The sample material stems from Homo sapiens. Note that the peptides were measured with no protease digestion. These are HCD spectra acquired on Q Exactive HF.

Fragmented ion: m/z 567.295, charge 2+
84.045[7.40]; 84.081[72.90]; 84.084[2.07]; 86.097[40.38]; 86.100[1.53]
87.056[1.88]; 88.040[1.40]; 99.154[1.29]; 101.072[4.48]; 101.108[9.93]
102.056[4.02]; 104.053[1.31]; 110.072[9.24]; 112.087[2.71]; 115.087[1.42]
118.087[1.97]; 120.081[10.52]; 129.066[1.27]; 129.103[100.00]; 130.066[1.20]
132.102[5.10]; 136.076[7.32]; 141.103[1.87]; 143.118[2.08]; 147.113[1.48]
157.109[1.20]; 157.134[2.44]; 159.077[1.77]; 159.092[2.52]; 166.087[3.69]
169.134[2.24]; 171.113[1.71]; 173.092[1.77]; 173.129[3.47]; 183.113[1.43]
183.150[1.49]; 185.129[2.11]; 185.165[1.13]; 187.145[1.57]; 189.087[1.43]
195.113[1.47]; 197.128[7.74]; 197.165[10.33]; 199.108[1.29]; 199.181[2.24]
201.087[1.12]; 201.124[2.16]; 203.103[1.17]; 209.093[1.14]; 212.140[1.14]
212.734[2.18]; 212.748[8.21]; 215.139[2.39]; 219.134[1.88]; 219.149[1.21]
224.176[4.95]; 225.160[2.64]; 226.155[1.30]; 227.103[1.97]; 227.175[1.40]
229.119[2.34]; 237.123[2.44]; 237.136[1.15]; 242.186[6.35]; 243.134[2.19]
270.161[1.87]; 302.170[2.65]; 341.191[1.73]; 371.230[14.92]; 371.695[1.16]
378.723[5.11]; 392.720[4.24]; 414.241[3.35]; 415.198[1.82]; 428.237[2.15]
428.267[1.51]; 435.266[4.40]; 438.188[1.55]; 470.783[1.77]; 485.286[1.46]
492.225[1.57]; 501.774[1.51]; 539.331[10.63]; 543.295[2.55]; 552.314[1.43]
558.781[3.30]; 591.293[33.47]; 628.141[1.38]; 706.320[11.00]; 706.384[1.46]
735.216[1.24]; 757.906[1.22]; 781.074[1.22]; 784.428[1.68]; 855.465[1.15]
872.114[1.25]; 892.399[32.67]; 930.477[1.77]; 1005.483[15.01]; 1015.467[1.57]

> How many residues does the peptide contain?
The peptide is 9 residues long.

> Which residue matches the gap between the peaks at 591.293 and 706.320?
The residue mass of aspartate (D) is 115.027, which matches the gap of 115.027.

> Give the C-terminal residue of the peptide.
Methionine, written M.

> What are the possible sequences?
1. KLWDVREGM (95%)

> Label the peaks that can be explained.
84.081 is Imm-K-NH3; 86.097 is Imm-L/I; 591.293 is y5; 892.399 is y7; 1005.483 is y8; 706.320 is y6; 101.108 is a1; 84.045 is Imm-E-H2O; 242.186 is b2; 224.176 is b2-H2O; 102.056 is Imm-E; 558.781 is prec-NH3 2+; 112.087 is Imm-R-NH3; 225.160 is b2-NH3; 543.295 is b4; 159.092 is Imm-W; 415.198 is int(LWD); 492.225 is y4; 438.188 is y7-NH3 2+; 428.267 is b3; 88.040 is Imm-D; 104.053 is Imm-M

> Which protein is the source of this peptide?
Guanine nucleotide-binding protein G(I)/G(S)/G(T) subunit beta-1 (GNB1, P62873), residues 209 to 217.

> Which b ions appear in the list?
b2, b3 and b4.

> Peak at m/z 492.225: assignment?
The peak at m/z 492.225 is assigned to y4, which represents the last 4 residues (REGM), charge 1+.

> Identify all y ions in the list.
y4, y5, y6, y7 and y8.